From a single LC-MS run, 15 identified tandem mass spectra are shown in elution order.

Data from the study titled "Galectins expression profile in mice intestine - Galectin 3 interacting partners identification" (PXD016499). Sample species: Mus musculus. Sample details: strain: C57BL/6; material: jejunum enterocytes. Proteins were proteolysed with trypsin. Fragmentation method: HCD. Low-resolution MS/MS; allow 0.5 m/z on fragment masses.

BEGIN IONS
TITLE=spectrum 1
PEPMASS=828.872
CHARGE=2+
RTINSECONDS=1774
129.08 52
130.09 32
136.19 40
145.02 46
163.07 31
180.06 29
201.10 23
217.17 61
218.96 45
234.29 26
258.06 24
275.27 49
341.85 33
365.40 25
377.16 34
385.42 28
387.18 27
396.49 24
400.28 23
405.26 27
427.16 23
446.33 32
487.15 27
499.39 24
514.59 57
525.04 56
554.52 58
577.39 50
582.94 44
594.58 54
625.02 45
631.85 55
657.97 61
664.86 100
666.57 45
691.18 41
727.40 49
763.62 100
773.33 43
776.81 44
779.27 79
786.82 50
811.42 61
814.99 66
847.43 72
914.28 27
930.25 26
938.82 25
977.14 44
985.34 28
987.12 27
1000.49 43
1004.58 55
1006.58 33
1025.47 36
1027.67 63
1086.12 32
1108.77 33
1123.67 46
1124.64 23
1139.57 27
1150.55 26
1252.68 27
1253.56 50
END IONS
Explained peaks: 275.27 is y2+ | 1123.67 is y9+ | 1252.68 is y10+ | 763.62 is y13++ | 218.96 is b2+ | 405.26 is b4+ | 847.43 is b8+ | 1150.55 is b10+ | 1253.56 is b11+ | 129.08 is y1-H2O+ | 201.10 is b2-H2O+ | 258.06 is b3-H2O+ | 985.34 is b9-H2O+ | 387.18 is b4-H2O+ or y3-NH3+ | 1124.64 is y9+ iso1
Match: MSGEEAEIRFCEQK, probability 0.90
Taxon: Mus musculus

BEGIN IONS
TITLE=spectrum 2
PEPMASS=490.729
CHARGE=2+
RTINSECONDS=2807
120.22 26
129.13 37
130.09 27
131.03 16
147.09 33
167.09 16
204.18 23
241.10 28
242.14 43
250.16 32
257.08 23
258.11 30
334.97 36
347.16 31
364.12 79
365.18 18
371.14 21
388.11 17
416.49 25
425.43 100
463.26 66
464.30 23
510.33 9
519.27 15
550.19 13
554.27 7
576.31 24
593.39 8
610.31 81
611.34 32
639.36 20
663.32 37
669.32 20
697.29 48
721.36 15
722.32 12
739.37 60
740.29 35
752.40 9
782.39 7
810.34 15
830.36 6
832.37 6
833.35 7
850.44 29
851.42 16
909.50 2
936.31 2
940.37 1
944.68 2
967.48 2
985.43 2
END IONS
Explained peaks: 147.09 is y1+ | 250.16 is y2+ | 364.12 is y3+ | 463.26 is y4+ | 610.31 is y5+ | 739.37 is y6+ | 242.14 is b2+ | 371.14 is b3+ | 129.13 is y1-H2O+ | 347.16 is y3-NH3+ | 593.39 is y5-NH3+ | 721.36 is y6-H2O+ | 850.44 is y7-NH3+ | 120.22 is F immonium | 365.18 is y3+ iso1 | 464.30 is y4+ iso1 | 611.34 is y5+ iso1 | 740.29 is y6+ iso1 | 851.42 is y7-NH3+ iso1
Match: [+42.0106]-AQEFVNCK, probability 0.90

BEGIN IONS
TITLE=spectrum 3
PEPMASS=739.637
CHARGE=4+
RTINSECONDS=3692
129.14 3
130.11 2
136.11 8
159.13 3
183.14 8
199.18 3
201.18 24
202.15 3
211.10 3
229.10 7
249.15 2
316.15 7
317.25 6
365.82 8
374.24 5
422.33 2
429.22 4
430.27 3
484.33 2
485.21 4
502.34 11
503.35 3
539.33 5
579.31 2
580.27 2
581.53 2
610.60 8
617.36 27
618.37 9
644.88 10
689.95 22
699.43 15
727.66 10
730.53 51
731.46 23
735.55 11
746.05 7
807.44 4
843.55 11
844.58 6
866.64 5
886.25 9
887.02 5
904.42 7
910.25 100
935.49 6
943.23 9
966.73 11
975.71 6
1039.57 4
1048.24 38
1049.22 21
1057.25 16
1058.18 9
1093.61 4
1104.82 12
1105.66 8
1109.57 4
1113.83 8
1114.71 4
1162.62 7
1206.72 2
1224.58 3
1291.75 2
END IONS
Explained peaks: 159.13 is y3++ | 374.24 is y4+ | 502.34 is y5+ | 617.36 is y6+ | 730.53 is y7+ | 365.82 is y7++ | 843.55 is y8+ | 422.33 is y8++ | 1109.57 is y10+ | 746.05 is y13++ | 886.25 is y23+++ | 910.25 is y24+++ | 943.23 is y25+++ | 229.10 is b2+ | 975.71 is b17++ | 1057.25 is b18++ | 1113.83 is b19++ | 129.14 is y1-H2O+ | 484.33 is y5-H2O+ | 211.10 is b2-H2O+ | 539.33 is b5-H2O+ | 1093.61 is b10-H2O+ | 966.73 is b17-H2O++ | 1048.24 is b18-H2O++ | 1104.82 is b19-H2O++ | 201.18 is a2+ or b4++ | 735.55 is parent-H2O++++ | 136.11 is Y immonium | 503.35 is y5+ iso1 | 618.37 is y6+ iso1 | 731.46 is y7+ iso1 | 844.58 is y8+ iso1
Match: EVATRPLTQDLLKHEDCYILDQGGLK, probability 0.90
Taxon: Mus musculus

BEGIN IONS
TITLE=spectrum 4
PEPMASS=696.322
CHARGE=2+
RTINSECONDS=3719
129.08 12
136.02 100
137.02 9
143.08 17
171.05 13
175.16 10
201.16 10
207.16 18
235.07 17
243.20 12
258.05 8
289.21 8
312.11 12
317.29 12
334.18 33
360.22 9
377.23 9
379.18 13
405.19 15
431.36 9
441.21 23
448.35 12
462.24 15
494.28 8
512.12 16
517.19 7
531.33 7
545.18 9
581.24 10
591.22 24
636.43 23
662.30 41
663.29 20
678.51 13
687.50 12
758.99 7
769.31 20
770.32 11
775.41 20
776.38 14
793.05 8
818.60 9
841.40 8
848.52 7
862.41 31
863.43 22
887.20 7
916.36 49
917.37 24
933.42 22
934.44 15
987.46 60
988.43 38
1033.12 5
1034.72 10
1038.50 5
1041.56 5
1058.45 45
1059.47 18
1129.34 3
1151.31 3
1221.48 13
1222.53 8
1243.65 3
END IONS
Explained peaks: 379.18 is y3+ | 769.31 is y7+ | 916.36 is y8+ | 987.46 is y9+ | 494.28 is y9++ | 1058.45 is y10+ | 1221.48 is y11+ | 171.05 is b2+ | 334.18 is b3+ | 405.19 is b4+ | 841.40 is b8+ | 129.08 is y1-H2O+ | 1041.56 is y10-NH3+ | 143.08 is a2+ | 377.23 is a4+ | 687.50 is parent-H2O++ | 136.02 is Y immonium | 770.32 is y7+ iso1 | 917.37 is y8+ iso1 | 988.43 is y9+ iso1 | 1059.47 is y10+ iso1 | 1222.53 is y11+ iso1
Match: GLYAAFDCTATMK, probability 0.90

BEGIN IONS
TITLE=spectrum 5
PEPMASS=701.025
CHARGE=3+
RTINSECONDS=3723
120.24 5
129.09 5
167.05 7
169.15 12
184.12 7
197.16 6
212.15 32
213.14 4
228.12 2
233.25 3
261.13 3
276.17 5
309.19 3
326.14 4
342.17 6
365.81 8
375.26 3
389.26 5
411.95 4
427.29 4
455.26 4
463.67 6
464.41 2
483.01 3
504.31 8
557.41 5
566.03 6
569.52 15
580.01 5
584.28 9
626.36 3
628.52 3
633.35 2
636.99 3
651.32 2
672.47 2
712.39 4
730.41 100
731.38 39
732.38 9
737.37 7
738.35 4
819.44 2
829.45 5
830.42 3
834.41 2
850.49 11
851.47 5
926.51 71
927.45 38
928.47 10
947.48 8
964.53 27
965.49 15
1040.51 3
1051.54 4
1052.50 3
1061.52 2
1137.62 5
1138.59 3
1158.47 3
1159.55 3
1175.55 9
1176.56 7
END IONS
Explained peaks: 276.17 is y2+ | 389.26 is y3+ | 504.31 is y4+ | 633.35 is y5+ | 730.41 is y6+ | 365.81 is y6++ | 829.45 is y7+ | 926.51 is y8+ | 1040.51 is y9+ | 1137.62 is y10+ | 569.52 is y10++ | 626.36 is y11++ | 737.37 is b6+ | 850.49 is b7+ | 964.53 is b8+ | 1061.52 is b9+ | 1175.55 is b10+ | 636.99 is b11++ | 129.09 is y1-H2O+ | 712.39 is y6-H2O+ | 169.15 is b2-NH3+ | 947.48 is b8-NH3+ | 120.24 is F immonium | 731.38 is y6+ iso1 | 738.35 is b6+ iso1 | 830.42 is y7+ iso1 | 851.47 is b7+ iso1 | 927.45 is y8+ iso1 | 965.49 is b8+ iso1 | 1138.59 is y10+ iso1 | 1176.56 is b10+ iso1
Match: GKEFQFLNPNPVPEDLEK, probability 0.99
Mods: none | Taxon: Mus musculus | Order not fixed by the main ion series: G1-F6, E17-K18

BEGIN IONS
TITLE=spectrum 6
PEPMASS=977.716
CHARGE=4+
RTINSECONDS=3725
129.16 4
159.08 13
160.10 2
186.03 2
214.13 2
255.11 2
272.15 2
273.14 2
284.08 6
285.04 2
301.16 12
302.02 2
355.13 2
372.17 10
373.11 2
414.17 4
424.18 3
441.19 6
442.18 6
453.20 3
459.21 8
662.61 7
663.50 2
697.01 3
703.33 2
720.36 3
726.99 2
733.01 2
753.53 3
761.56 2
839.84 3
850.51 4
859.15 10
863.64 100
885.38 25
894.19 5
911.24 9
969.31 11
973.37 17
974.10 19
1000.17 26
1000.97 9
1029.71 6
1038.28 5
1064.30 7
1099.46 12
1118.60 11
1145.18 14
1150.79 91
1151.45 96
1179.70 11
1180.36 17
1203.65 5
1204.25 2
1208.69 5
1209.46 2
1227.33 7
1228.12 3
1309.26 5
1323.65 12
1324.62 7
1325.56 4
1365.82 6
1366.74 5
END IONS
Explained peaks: 272.15 is y2+ | 703.33 is y7+ | 850.51 is y8+ | 1323.65 is y12+ | 1029.71 is y19++ | 1227.33 is y23++ | 1365.82 is y25++ | 1000.17 is y28+++ | 1099.46 is y31+++ | 1118.60 is y32+++ | 1150.79 is y33+++ | 1179.70 is y34+++ | 301.16 is b2+ | 372.17 is b3+ | 459.21 is b4+ | 284.08 is b2-NH3+ | 441.19 is b4-H2O+ | 442.18 is b4-NH3+ | 273.14 is a2+ | 911.24 is b9+ or y25+++ | 159.08 is W immonium | 373.11 is b3+ iso1 | 1324.62 is y12+ iso1
Match: WNASPGPSNPAVNYGNSHLSATYAKPNFDFSTSGVPR, probability 0.99
Mods: none | Taxon: Mus musculus | Order not fixed by the main ion series: W1-N2, P7-N9, P10-V12, N13-Y14, G15-H18, L19-K25, P26-D29, S31-V35, P36-R37

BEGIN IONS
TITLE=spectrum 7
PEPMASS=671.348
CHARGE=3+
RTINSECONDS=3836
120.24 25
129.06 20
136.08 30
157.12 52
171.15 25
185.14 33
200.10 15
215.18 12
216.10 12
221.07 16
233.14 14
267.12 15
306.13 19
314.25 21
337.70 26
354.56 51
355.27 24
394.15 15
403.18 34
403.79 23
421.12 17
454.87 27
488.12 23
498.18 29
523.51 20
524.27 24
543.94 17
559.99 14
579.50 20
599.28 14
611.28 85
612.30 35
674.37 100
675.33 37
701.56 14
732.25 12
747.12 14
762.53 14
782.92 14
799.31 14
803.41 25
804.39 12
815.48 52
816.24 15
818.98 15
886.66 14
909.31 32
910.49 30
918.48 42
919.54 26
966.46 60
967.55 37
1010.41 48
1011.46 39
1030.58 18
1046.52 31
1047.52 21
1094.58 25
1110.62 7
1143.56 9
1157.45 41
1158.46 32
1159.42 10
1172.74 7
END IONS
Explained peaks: 674.37 is y6+ | 337.70 is y6++ | 803.41 is y7+ | 966.46 is y8+ | 1094.58 is y9+ | 701.56 is y12++ | 815.48 is y14++ | 498.18 is b4+ | 611.28 is b5+ | 306.13 is b5++ | 354.56 is b6++ | 403.18 is b7++ | 918.48 is b8+ | 1046.52 is b9+ | 524.27 is b9++ | 157.12 is y1-H2O+ | 136.08 is Y immonium | 612.30 is b5+ iso1 | 675.33 is y6+ iso1 | 804.39 is y7+ iso1 | 967.55 is y8+ iso1 | 1047.52 is b9+ iso1
Match: ERPDLPPIQYEPVLCSR, probability 0.90
Taxon: Mus musculus

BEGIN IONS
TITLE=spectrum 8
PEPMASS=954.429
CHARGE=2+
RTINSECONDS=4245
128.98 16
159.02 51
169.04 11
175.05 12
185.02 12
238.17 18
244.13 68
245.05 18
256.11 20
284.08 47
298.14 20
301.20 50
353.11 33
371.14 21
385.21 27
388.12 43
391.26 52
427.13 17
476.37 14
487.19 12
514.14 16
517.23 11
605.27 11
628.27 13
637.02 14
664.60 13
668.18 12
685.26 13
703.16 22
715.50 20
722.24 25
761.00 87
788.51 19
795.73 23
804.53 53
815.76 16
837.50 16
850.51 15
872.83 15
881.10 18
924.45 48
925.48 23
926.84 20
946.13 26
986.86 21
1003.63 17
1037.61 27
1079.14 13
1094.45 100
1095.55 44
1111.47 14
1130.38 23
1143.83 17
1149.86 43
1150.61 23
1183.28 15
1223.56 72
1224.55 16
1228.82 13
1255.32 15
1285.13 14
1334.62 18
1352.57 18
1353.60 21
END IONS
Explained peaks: 244.13 is y2+ | 391.26 is y3+ | 722.24 is y6+ | 837.50 is y7+ | 924.45 is y8+ | 1037.61 is y9+ | 1094.45 is y10+ | 1223.56 is y11+ | 1352.57 is y12+ | 761.00 is y14++ | 804.53 is y15++ | 301.20 is b2+ | 388.12 is b3+ | 685.26 is b6+ | 1334.62 is y12-H2O+ | 284.08 is b2-NH3+ | 371.14 is b3-NH3+ | 668.18 is b6-NH3+ | 925.48 is y8+ iso1 | 1095.55 is y10+ iso1 | 1224.55 is y11+ iso1
Match: WNSPAEEGLSDCEVFPK, probability 0.90
Taxon: Mus musculus

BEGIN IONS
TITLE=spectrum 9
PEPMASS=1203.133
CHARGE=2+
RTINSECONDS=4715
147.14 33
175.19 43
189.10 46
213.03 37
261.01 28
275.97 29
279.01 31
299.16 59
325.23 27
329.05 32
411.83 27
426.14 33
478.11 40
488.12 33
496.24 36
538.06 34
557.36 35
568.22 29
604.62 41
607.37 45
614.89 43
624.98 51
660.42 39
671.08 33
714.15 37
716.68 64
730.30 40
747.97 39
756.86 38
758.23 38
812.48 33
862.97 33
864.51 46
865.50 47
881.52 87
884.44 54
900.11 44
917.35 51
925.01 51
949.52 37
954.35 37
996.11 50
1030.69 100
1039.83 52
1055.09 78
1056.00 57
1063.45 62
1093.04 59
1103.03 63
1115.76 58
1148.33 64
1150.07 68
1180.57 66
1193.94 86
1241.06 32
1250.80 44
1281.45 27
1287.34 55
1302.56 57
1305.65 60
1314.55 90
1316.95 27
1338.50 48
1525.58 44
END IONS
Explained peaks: 147.14 is y1+ | 496.24 is y4+ | 671.08 is y12++ | 812.48 is y15++ | 925.01 is y17++ | 1039.83 is y19++ | 213.03 is b2+ | 557.36 is b5+ | 881.52 is b8+ | 1180.57 is b11+ | 864.51 is b8-NH3+ | 1193.94 is parent-H2O++
Match: LVDQTPKVPSDGLFLIGEYEGK, probability 0.99
Mods: none | Taxon: Mus musculus | Order not fixed by the main ion series: L1-V2, Q4-T5, P6-K7, P9-S10, G12-E18, Y19-G21

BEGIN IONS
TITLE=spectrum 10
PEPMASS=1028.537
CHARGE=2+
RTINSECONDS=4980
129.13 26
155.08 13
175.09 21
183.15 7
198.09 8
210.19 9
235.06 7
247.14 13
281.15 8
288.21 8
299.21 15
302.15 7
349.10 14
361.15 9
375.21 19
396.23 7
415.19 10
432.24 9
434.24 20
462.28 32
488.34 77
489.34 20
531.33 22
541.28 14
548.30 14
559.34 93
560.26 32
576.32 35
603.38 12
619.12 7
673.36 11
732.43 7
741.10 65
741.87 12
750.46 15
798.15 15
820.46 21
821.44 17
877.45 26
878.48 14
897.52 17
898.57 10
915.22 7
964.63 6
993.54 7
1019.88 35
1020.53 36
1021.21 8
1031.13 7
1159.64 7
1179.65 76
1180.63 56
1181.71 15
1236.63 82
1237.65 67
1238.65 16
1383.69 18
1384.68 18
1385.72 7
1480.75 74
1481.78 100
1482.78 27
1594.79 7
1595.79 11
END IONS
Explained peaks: 175.09 is y1+ | 288.21 is y2+ | 375.21 is y3+ | 488.34 is y4+ | 603.38 is y5+ | 750.46 is y6+ | 897.52 is y7+ | 1179.65 is y10+ | 1236.63 is y11+ | 619.12 is y11++ | 1383.69 is y12+ | 1480.75 is y13+ | 741.10 is y13++ | 1594.79 is y14+ | 798.15 is y14++ | 915.22 is y16++ | 964.63 is y17++ | 299.21 is b3+ | 462.28 is b4+ | 576.32 is b5+ | 673.36 is b6+ | 820.46 is b7+ | 877.45 is b8+ | 1159.64 is b11+ | 732.43 is y6-H2O+ | 210.19 is b2-H2O+ | 281.15 is b3-H2O+ | 559.34 is b5-NH3+ | 434.24 is a4+ | 548.30 is a5+ | 1019.88 is parent-H2O++ | 489.34 is y4+ iso1 | 560.26 is b5-NH3+ iso1 | 878.48 is b8+ iso1 | 898.57 is y7+ iso1 | 1180.63 is y10+ iso1 | 1237.65 is y11+ iso1 | 1384.68 is y12+ iso1
Match: KVAYNPFGPGQFFDLSIR, probability 0.99
Mods: none | Taxon: Mus musculus | Order not fixed by the main ion series: P9-Q11

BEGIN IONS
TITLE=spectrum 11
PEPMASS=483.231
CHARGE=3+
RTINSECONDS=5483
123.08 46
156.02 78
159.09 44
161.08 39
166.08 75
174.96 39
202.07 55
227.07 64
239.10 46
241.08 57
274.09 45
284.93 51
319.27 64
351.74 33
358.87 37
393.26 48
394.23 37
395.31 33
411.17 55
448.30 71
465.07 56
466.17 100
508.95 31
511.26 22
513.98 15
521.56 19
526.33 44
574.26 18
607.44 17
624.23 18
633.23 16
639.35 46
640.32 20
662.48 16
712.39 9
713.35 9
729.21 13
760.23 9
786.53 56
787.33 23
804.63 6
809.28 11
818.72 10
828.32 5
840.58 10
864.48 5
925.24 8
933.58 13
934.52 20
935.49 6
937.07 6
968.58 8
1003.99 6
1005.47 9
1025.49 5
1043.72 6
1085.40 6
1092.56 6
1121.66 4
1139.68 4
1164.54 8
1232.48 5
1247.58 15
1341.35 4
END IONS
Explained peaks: 174.96 is y1+ | 274.09 is y2+ | 411.17 is y3+ | 526.33 is y4+ | 639.35 is y5+ | 786.53 is y6+ | 933.58 is y7+ | 1247.58 is y10+ | 624.23 is y10++ | 809.28 is b7+ | 640.32 is y5+ iso1 | 787.33 is y6+ iso1
Match: CPENAFFLDHVR, probability 0.90
Taxon: Mus musculus

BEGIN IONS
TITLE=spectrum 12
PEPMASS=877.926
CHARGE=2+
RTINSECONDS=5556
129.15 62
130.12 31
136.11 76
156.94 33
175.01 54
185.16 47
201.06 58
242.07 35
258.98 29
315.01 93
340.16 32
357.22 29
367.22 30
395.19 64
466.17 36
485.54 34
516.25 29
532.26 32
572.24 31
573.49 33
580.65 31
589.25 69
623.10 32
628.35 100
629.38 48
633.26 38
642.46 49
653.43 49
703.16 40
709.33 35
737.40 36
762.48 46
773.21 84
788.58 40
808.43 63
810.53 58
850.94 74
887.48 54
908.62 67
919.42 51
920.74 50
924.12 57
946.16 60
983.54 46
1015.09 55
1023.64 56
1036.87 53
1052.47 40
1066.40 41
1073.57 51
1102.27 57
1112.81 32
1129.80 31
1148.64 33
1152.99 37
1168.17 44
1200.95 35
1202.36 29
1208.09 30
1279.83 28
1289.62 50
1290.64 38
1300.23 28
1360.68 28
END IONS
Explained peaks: 175.01 is y1+ | 532.26 is y4+ | 589.25 is y5+ | 773.21 is y7+ | 1073.57 is y9+ | 1202.36 is y10+ | 1289.62 is y11+ | 1360.68 is y12+ | 737.40 is y13++ | 395.19 is b4+ | 466.17 is b5+ | 1290.64 is y11+ iso1
Match: (pyro)-QGLLASENWALGQNDR, probability 0.99
Mods: cyclisation to pyroglutamate on the N-terminus | Taxon: Mus musculus | Order not fixed by the main ion series: Q1-L3, N8-W9, A10-L11, Q13-D15

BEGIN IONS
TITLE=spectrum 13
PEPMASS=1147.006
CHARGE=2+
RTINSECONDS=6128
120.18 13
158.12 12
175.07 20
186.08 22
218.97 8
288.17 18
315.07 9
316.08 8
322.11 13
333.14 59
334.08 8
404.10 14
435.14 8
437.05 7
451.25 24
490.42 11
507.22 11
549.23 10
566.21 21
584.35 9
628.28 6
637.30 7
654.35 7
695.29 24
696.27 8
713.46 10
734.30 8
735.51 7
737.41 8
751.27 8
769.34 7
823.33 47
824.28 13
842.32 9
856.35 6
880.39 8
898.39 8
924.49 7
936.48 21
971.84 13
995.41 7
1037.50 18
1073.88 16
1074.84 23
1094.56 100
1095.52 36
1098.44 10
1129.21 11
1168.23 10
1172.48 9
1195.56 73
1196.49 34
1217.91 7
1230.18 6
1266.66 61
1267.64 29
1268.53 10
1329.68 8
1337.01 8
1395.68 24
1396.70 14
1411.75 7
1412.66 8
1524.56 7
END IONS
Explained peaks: 175.07 is y1+ | 288.17 is y2+ | 451.25 is y3+ | 566.21 is y4+ | 695.29 is y5+ | 823.33 is y6+ | 936.48 is y7+ | 1037.50 is y8+ | 1094.56 is y9+ | 1195.56 is y10+ | 1266.66 is y11+ | 1395.68 is y12+ | 1524.56 is y13+ | 186.08 is b2+ | 333.14 is b3+ | 404.10 is b4+ | 507.22 is b5+ | 654.35 is b6+ | 769.34 is b7+ | 898.39 is b8+ | 1098.44 is b10+ | 549.23 is y4-NH3+ | 315.07 is b3-H2O+ | 637.30 is b6-NH3+ | 751.27 is b7-H2O+ | 880.39 is b8-H2O+ | 158.12 is a2+ or y1-NH3+ | 120.18 is F immonium | 696.27 is y5+ iso1 | 824.28 is y6+ iso1 | 1095.52 is y9+ iso1 | 1196.49 is y10+ iso1 | 1267.64 is y11+ iso1 | 1396.70 is y12+ iso1
Match: NAFACFDEEATGTIQEDYLR, probability 0.90
Taxon: Mus musculus

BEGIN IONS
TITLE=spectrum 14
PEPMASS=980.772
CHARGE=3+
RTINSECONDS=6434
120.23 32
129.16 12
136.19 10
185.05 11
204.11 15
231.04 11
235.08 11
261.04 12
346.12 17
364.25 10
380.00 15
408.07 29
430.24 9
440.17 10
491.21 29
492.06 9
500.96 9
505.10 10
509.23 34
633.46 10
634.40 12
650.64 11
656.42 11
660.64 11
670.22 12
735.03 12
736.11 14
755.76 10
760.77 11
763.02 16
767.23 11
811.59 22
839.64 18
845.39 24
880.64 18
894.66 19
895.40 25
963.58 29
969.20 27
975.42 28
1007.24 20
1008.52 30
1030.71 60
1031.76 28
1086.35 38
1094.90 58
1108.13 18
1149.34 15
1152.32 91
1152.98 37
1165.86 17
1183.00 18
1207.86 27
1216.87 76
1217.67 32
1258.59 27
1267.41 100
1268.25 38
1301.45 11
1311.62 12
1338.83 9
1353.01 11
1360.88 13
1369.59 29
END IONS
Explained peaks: 204.11 is y2+ | 633.46 is y6+ | 895.40 is y8+ | 1008.52 is y9+ | 1030.71 is y18++ | 1094.90 is y19++ | 1152.32 is y20++ | 1216.87 is y21++ | 811.59 is y21+++ | 1267.41 is y22++ | 845.39 is y22+++ | 261.04 is b2+ | 408.07 is b3+ | 509.23 is b4+ | 129.16 is y1-H2O+ | 491.21 is b4-H2O+ | 380.00 is a3+ | 1301.45 is a11+ | 1311.62 is b22++ or b11-H2O+ | 120.23 is F immonium | 492.06 is b4-H2O+ iso1
Match: [+42.0106]-CDFTEDQTAEFKEAFQLFDRTGDGK, probability 0.90
Taxon: Mus musculus

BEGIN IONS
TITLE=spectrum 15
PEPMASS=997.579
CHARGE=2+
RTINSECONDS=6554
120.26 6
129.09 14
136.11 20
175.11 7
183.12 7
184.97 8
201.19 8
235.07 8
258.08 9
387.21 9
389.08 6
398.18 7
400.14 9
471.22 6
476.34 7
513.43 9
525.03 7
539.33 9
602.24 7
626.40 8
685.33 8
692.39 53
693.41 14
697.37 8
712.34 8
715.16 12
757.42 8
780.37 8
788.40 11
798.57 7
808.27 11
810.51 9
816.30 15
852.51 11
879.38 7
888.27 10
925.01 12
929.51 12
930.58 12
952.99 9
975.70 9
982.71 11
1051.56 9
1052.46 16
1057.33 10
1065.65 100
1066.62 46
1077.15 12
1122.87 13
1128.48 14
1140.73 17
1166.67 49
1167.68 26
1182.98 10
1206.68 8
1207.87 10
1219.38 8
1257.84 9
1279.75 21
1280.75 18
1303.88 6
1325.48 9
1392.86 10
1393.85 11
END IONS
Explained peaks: 175.11 is y1+ | 692.39 is y6+ | 1065.65 is y9+ | 1166.67 is y10+ | 1279.75 is y11+ | 1392.86 is y12+ | 184.97 is b2+ | 400.14 is b4+ | 471.22 is b5+ | 602.24 is b6+ | 929.51 is b9+ | 697.37 is b7-H2O+ | 810.51 is b8-H2O+ | 136.11 is Y immonium | 693.41 is y6+ iso1 | 1066.62 is y9+ iso1 | 1167.68 is y10+ iso1 | 1280.75 is y11+ iso1 | 1393.85 is y12+ iso1
Match: ALSQAMLLTPYLPPPLLR, probability 0.99
Mods: none | Taxon: Mus musculus | Order not fixed by the main ion series: A1-L2, S3-Q4, P10-L12, P13-L17